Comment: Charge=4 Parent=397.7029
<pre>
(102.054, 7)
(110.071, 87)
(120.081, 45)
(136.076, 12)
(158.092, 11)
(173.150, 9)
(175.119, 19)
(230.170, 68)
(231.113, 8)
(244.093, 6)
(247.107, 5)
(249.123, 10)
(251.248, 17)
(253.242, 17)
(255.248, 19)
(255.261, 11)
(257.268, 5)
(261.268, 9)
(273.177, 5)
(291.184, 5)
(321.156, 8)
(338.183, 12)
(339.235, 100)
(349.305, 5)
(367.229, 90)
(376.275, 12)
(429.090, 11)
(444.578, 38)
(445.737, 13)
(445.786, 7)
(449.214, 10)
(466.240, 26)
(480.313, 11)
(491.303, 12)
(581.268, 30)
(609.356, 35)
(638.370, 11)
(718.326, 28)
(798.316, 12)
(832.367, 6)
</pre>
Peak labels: 175.119 -> y1, 338.183 -> y2, 466.240 -> y3, 581.268 -> y4, 718.326 -> y5, 832.367 -> y6, 367.229 -> b1, 480.313 -> b2, 609.356 -> b3, 158.092 -> y1-NH3, 321.156 -> y2-NH3, 449.214 -> y3-NH3, 339.235 -> a1, 244.093 -> internal-DQ, 102.054 -> imm(E), 110.071 -> imm(H), 120.081 -> imm(F), 136.076 -> imm(Y), 230.170 -> cleaved tag
Proposed sequence: (+229.16)-HLEFNHDQYR - almost certain
Modifications: a TMT 6/10/11-plex tag on the N-terminus
Theoretical neutral mass: 1586.7793 Da
Precursor error: +2.0 ppm
Explained intensity: 72%
Bond coverage: 9 of 9
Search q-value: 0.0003
Protein: N-acetylneuraminate-9-phosphate synthase (A0A3Q2EFL1)
Protein's organism: Cyprinodon variegatus
Observed mass: 1586.782 Da
Residues the ladder does not order: none

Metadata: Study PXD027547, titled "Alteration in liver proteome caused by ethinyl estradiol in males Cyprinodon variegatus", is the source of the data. Taxonomy: Cyprinodon variegatus. The sample was digested using trypsin. Source instrument: LTQ Orbitrap Elite.